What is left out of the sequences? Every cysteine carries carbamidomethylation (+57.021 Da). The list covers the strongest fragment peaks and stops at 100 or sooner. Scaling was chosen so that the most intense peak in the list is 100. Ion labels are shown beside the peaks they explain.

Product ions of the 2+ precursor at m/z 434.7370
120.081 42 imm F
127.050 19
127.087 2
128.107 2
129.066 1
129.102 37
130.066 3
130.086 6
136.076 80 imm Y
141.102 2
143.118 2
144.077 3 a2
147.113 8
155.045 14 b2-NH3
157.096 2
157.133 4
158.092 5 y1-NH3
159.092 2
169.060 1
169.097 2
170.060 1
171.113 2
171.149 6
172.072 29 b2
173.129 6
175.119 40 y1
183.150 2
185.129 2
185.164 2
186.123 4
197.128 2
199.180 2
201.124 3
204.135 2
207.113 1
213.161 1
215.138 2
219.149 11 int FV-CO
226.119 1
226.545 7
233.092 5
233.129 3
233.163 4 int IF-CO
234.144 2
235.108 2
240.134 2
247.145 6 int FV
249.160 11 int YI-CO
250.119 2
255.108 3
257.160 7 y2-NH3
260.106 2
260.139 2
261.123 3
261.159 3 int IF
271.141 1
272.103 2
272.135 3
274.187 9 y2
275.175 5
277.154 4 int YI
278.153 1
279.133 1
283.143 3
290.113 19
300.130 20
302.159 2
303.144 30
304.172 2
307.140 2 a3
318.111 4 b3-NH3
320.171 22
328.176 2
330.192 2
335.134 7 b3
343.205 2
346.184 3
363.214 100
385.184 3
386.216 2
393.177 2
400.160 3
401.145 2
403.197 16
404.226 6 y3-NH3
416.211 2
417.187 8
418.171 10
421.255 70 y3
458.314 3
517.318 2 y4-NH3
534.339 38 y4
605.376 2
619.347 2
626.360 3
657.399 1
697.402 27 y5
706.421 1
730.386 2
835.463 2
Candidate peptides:
* GNYIFVR - firm, 98%
Explained intensity: 49%
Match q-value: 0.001
Protein's organism: Fervidobacterium pennivorans
Neutral mass: 867.459 Da
Order not shown by the fragments: G1-N2

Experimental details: Organism: Fervidobacterium pennivorans DSM 9078. Sample details: strain: DSM 9078; genome: CP003260. Digestion: trypsin. The data come from Orbitrap Exploris 480.